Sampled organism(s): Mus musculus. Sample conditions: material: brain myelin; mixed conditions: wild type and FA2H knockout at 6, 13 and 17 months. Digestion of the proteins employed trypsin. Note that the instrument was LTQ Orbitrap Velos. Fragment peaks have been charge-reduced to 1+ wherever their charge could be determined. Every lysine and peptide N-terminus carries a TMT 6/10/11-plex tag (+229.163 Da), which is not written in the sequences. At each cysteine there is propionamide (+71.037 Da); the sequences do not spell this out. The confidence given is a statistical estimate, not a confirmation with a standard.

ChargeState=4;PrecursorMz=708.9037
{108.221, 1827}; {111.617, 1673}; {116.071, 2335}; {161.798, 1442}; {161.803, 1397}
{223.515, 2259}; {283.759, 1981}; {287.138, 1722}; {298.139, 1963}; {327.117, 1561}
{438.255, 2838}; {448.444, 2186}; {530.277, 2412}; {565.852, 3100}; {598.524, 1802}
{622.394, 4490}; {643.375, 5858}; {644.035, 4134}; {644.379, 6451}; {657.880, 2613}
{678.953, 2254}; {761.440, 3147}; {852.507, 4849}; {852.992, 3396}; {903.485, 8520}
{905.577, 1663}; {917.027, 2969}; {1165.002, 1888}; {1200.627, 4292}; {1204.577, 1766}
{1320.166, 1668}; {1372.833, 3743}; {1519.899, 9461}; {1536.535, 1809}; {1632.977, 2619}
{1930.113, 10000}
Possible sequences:
1) YHLPYPEAIFEISYFKK	secure, 99%
Modifications: only the fixed ones | Calculated monoisotopic mass: 2831.5871 Da | Intensity explained: 56% | Bond coverage: 9 of 16 | Protein match: NAD-dependent protein deacetylase sirtuin-2 (Sirt2, Q8VDQ8) | Species: Mus musculus | Measured neutral mass: 2831.586 Da | Order not fixed by the main ion series: Y1-L3, P4-Y5, S13-K17
Fragment ions: 298.139 = PEA internal | 565.852 = y5 2+ | 622.394 = y6 2+ | 643.375 = b3 | 644.035 = y12 3+ | 852.507 = y10 2+ | 903.485 = b5 | 917.027 = y11 2+ | 1200.627 = b8 | 1372.833 = y7 | 1519.899 = y8 | 1632.977 = y9 | 1930.113 = y12